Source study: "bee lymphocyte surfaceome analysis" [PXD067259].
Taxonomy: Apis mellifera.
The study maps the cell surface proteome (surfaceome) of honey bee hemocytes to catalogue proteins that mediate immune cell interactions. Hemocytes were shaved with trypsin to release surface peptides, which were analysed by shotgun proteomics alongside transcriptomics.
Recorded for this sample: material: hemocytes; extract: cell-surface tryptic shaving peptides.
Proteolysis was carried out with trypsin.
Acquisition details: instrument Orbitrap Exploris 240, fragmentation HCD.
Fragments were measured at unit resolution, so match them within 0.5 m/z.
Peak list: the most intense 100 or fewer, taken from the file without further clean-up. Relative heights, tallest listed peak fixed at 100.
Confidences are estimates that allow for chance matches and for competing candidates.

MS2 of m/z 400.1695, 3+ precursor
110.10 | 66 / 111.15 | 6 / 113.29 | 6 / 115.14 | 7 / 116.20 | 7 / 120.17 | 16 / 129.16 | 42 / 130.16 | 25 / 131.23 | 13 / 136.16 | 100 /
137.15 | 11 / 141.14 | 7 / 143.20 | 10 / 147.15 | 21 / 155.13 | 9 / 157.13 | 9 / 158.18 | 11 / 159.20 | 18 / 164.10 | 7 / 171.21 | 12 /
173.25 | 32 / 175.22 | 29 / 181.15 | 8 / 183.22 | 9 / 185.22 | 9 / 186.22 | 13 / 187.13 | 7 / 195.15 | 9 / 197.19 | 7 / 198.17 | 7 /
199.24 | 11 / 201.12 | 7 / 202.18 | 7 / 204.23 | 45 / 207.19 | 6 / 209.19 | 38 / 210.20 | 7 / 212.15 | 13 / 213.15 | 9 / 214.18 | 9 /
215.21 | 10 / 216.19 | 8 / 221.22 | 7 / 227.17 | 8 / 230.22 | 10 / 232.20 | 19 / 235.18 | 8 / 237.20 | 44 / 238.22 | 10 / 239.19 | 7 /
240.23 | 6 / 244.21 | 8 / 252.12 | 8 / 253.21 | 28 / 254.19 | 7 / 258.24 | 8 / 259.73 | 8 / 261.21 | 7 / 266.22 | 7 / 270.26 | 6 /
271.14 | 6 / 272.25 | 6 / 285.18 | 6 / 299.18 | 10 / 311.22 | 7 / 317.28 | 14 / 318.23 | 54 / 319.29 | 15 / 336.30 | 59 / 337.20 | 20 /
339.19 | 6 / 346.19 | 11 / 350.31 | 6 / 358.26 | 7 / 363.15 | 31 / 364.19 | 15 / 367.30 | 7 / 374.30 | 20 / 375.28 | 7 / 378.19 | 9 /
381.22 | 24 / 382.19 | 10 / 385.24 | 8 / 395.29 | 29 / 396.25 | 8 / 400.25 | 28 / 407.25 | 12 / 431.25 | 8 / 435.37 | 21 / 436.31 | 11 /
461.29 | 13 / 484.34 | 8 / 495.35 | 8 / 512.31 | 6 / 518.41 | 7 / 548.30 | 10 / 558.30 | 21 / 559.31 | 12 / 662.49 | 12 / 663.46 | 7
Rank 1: HDQMEYYGR
P(correct): 98%
PTMs: none
Molecular formula: C51H71N15O17S
Calculated monoisotopic mass: 1197.4873 Da
Precursor error: -0.5 ppm
Matched intensity: 25%
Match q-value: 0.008
Source protein: Apolipophorins (LOC408961, A0A7M7SQ18)
Location: 1070-1078
Taxon: Apis mellifera
Residues the ladder does not order: H1-D2
Explained peaks:
m/z 110.10: imm H
m/z 136.16: imm Y
m/z 157.13: y1-H2O
m/z 158.18: y1-NH3
m/z 175.22: y1
m/z 214.18: y2-H2O
m/z 215.21: y2-NH3
m/z 232.20: y2
m/z 235.18: b2-H2O
m/z 253.21: b2
m/z 381.22: b3
m/z 395.29: y3
m/z 396.25: y3 isotope
m/z 512.31: b4
m/z 558.30: y4